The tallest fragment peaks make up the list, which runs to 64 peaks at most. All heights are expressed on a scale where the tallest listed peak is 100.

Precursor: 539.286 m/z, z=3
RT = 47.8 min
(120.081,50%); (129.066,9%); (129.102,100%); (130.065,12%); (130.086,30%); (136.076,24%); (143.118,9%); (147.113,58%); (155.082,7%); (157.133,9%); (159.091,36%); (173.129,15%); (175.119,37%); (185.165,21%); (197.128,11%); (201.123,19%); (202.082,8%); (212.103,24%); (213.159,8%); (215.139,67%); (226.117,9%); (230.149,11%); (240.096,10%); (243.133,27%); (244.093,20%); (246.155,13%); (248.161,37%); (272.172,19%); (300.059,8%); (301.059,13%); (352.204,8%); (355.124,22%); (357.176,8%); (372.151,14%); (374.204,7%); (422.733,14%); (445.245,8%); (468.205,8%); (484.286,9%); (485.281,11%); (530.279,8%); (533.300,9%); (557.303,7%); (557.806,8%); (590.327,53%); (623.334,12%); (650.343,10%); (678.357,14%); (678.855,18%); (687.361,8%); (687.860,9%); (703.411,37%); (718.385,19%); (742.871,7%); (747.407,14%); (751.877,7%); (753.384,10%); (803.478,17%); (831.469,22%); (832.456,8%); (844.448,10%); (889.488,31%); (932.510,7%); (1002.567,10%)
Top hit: LEQDQLWIGTKER - 0.99
Mods: none | Elemental formula: C71H114N20O23 | Theoretical neutral mass: 1614.8366 Da | Backbone bonds with an ion: 9 of 12 | Organism: Homo sapiens | Residues whose order the peaks leave open: D4-Q5, T10-E12
Marked peaks: {"immonium W": 159.091, "y_1": 175.119, "a_2": 215.139, "b_2": 243.133, "y_6^2+": 352.204, "internal-DQL": 357.176, "internal-QDQ": 372.151, "y_7^2+": 445.245, "b_4-H2O": 468.205, "y_4": 533.300, "y_9-NH3^2+": 557.303, "y_9-NH3^2+ 13C": 557.806, "y_5": 590.327, "y_10^2+": 623.334, "y_11-H2O^2+": 678.357, "y_11-NH3^2+": 678.855, "y_11^2+": 687.361, "y_11^2+ 13C": 687.860, "y_6": 703.411, "y_12-H2O^2+": 742.871, "y_12^2+": 751.877, "y_7": 889.488, "y_8": 1002.567}

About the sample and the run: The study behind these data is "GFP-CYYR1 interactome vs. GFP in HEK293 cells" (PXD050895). Taxonomy: Homo sapiens. Experimental condition: strain: HEK293; material: cell lysate; extract: GFP-Trap affinity pull-down. The enzyme used for digestion was trypsin. For these measurements the instrument was Q Exactive HF-X and fragmentation was done by HCD.